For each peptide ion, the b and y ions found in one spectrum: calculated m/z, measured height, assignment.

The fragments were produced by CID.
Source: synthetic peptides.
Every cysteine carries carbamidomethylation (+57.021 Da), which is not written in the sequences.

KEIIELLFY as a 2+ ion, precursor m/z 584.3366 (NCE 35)
<peaks>
m=182.0812 h=19 (y1+)
m=258.1448 h=2 (b2+)
m=329.1496 h=63 (y2+)
m=371.2289 h=6 (b3+)
m=420.2655 h=8 (b7++)
m=442.2336 h=11 (y3+)
m=484.3130 h=24 (b4+)
m=493.7997 h=30 (b8++)
m=555.3177 h=15 (y4+)
m=613.3555 h=19 (b5+)
m=684.3603 h=17 (y5+)
m=726.4396 h=22 (b6+)
m=797.4444 h=5 (y6+)
m=839.5237 h=100 (b7+)
m=986.5921 h=87 (b8+)
</peaks>

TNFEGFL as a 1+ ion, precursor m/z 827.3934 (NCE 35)
<peaks>
m=279.1703 h=2 (y2+)
m=336.1918 h=2 (y3+)
m=363.1663 h=6 (b3+)
m=465.2344 h=13 (y4+)
m=492.2089 h=20 (b4+)
m=549.2303 h=15 (b5+)
m=612.3028 h=29 (y5+)
m=696.2988 h=100 (b6+)
</peaks>

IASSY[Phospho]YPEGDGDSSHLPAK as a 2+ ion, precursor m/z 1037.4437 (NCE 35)
<peaks>
m=315.2027 h=10 (y3+)
m=428.2867 h=3 (y4+)
m=565.3456 h=2 (y5+)
m=602.2222 h=5 (b5+)
m=606.7782 h=2 (y12++)
m=652.3777 h=5 (y6+)
m=655.3046 h=3 (y13++)
m=736.8362 h=10 (y14++)
m=739.4097 h=16 (y7+)
m=765.2855 h=16 (b6+)
m=854.4366 h=3 (y8+)
m=858.3511 h=5 (y15++)
m=862.3383 h=1 (b7+)
m=901.8671 h=18 (y16++)
m=911.4581 h=33 (y9+)
m=945.3831 h=42 (y17++)
m=964.3909 h=9 (b18++)
m=980.9017 h=5 (y18++)
m=991.3809 h=11 (b8+)
m=1026.4851 h=5 (y10+)
m=1083.5065 h=28 (y11+)
m=1163.4293 h=16 (b10+)
m=1212.5491 h=4 (y12+)
m=1220.4507 h=1 (b11+)
m=1309.6019 h=100 (y13+)
m=1335.4777 h=9 (b12+)
m=1472.6652 h=29 (y14+)
m=1646.6006 h=4 (b15+)
m=1715.6948 h=2 (y15+)
m=1759.6847 h=23 (b16+)
</peaks>

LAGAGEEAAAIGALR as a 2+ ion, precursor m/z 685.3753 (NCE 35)
<peaks>
m=242.1499 h=5 (b3+)
m=288.2030 h=9 (y2+)
m=313.1870 h=7 (b4+)
m=359.2401 h=15 (y3+)
m=370.2085 h=3 (b5+)
m=416.2616 h=100 (y4+)
m=499.2511 h=12 (b6+)
m=500.7747 h=2 (y10++)
m=529.3456 h=52 (y5+)
m=564.8040 h=2 (y12++)
m=593.3148 h=29 (y13++)
m=600.3828 h=64 (y6+)
m=628.2937 h=26 (b7+)
m=671.4199 h=60 (y7+)
m=699.3308 h=14 (b8+)
m=742.4570 h=56 (y8+)
m=770.3679 h=35 (b9+)
m=841.4050 h=34 (b10+)
m=871.4996 h=57 (y9+)
m=954.4891 h=53 (b11+)
m=1000.5422 h=17 (y10+)
m=1011.5106 h=15 (b12+)
m=1057.5636 h=56 (y11+)
m=1082.5476 h=8 (b13+)
m=1128.6007 h=7 (y12+)
m=1185.6222 h=12 (y13+)
m=1195.6317 h=7 (b14+)
</peaks>

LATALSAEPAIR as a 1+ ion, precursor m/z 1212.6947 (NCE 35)
<peaks>
m=456.2929 h=100 (y4+)
m=470.2973 h=3 (b5+)
m=585.3355 h=4 (y5+)
m=628.3665 h=3 (b7+)
m=656.3726 h=10 (y6+)
m=743.4046 h=7 (y7+)
m=757.4091 h=5 (b8+)
m=854.4618 h=2 (b9+)
m=856.4887 h=2 (y8+)
m=925.4989 h=5 (b10+)
m=927.5258 h=9 (y9+)
m=1028.5735 h=10 (y10+)
m=1038.5830 h=5 (b11+)
m=1099.6106 h=3 (y11+)
</peaks>

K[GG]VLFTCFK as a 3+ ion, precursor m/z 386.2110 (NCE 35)
<peaks>
m=147.1128 h=13 (y1+)
m=171.6104 h=4 (b2++)
m=227.6096 h=8 (y3++)
m=228.1525 h=35 (b3++)
m=278.1334 h=14 (y4++)
m=294.1812 h=6 (y2+)
m=301.6867 h=17 (b4++)
m=342.2136 h=100 (b2+)
m=351.6676 h=68 (y5++)
m=408.2097 h=27 (y6++)
m=432.2258 h=4 (b6++)
m=454.2119 h=24 (y3+)
m=455.2976 h=44 (b3+)
m=457.7439 h=3 (y7++)
m=505.7600 h=3 (b7++)
m=555.2595 h=33 (y4+)
m=602.3660 h=7 (b4+)
m=702.3279 h=53 (y5+)
m=703.4138 h=17 (b5+)
m=815.4120 h=2 (y6+)
</peaks>

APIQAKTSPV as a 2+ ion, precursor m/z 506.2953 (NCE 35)
<peaks>
m=169.0972 h=42 (b2+)
m=215.1390 h=76 (y2+)
m=282.1812 h=35 (b3+)
m=302.1711 h=13 (y3+)
m=355.7134 h=2 (b7++)
m=365.7083 h=5 (y7++)
m=399.2294 h=11 (b8++)
m=403.2187 h=16 (y4+)
m=410.2398 h=32 (b4+)
m=422.2504 h=29 (y8++)
m=447.7558 h=100 (b9++)
m=470.7767 h=24 (y9++)
m=481.2769 h=18 (b5+)
m=531.3137 h=24 (y5+)
m=602.3508 h=73 (y6+)
m=609.3719 h=23 (b6+)
m=710.4196 h=11 (b7+)
m=730.4094 h=81 (y7+)
m=797.4516 h=84 (b8+)
m=843.4935 h=79 (y8+)
m=894.5043 h=5 (b9+)
</peaks>

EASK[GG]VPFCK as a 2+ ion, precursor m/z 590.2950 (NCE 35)
<peaks>
m=307.1435 h=4 (y2+)
m=446.7391 h=4 (y6++)
m=454.2119 h=3 (y3+)
m=490.2551 h=22 (y7++)
m=525.7737 h=3 (y8++)
m=530.2569 h=3 (b4+)
m=551.2646 h=100 (y4+)
m=629.3253 h=20 (b5+)
m=650.3331 h=20 (y5+)
m=726.3781 h=1 (b6+)
m=873.4465 h=1 (b7+)
m=892.4709 h=3 (y6+)
m=979.5030 h=3 (y7+)
m=1033.4772 h=3 (b8+)
</peaks>

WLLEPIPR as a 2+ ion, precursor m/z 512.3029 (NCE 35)
<peaks>
m=272.1717 h=58 (y2+)
m=300.1707 h=48 (b2+)
m=362.7213 h=2 (y6++)
m=385.2558 h=1 (y3+)
m=413.2547 h=16 (b3+)
m=482.3085 h=91 (y4+)
m=542.2973 h=34 (b4+)
m=611.3511 h=42 (y5+)
m=724.4352 h=100 (y6+)
m=752.4341 h=5 (b6+)
m=837.5193 h=6 (y7+)
</peaks>

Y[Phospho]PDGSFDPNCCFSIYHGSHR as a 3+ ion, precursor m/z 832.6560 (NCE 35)
<peaks>
m=297.1488 h=1 (y5++)
m=341.0897 h=7 (b2+)
m=378.6805 h=1 (y6++)
m=456.1166 h=5 (b3+)
m=478.7385 h=2 (y8++)
m=552.2727 h=1 (y9++)
m=593.2903 h=4 (y5+)
m=600.1701 h=2 (b5+)
m=632.2880 h=2 (y10++)
m=712.3033 h=6 (y11++)
m=747.2385 h=5 (b6+)
m=756.3536 h=7 (y6+)
m=769.3248 h=11 (y12++)
m=817.8512 h=100 (y13++)
m=862.2655 h=17 (b7+)
m=869.4377 h=2 (y7+)
m=875.3647 h=16 (y14++)
m=948.8989 h=13 (y15++)
m=956.4697 h=3 (y8+)
m=959.3182 h=2 (b8+)
m=992.4149 h=9 (y16++)
m=1020.8682 h=20 (b16++)
m=1073.3612 h=1 (b9+)
m=1078.4391 h=11 (y18++)
m=1103.5381 h=2 (y9+)
m=1126.9655 h=1 (y19++)
m=1161.4244 h=3 (b19++)
m=1233.3918 h=2 (b10+)
</peaks>

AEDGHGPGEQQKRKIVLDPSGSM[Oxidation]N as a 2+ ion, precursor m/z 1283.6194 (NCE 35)
<peaks>
m=567.2158 h=2 (b6+)
m=608.2344 h=60 (y6+)
m=723.2614 h=2 (y7+)
m=836.3455 h=2 (y8+)
m=850.3326 h=6 (b9+)
m=922.4923 h=2 (b17++)
m=935.4139 h=2 (y9+)
m=978.3912 h=1 (b10+)
m=980.0058 h=35 (b18++)
m=1029.0259 h=7 (y19++)
m=1048.4979 h=1 (y10+)
m=1100.5588 h=3 (b21++)
m=1126.0660 h=37 (y21++)
m=1144.0750 h=2 (b22++)
m=1176.5929 h=2 (y11+)
m=1183.5795 h=8 (y22++)
m=1217.5927 h=9 (b23++)
m=1234.5447 h=20 (b12+)
m=1332.6940 h=1 (y12+)
m=1390.6459 h=1 (b13+)
m=1518.7407 h=1 (b14+)
m=1631.8248 h=4 (b15+)
m=1716.9061 h=1 (y15+)
m=1730.8933 h=3 (b16+)
m=1843.9773 h=7 (b17+)
m=1959.0043 h=100 (b18+)
</peaks>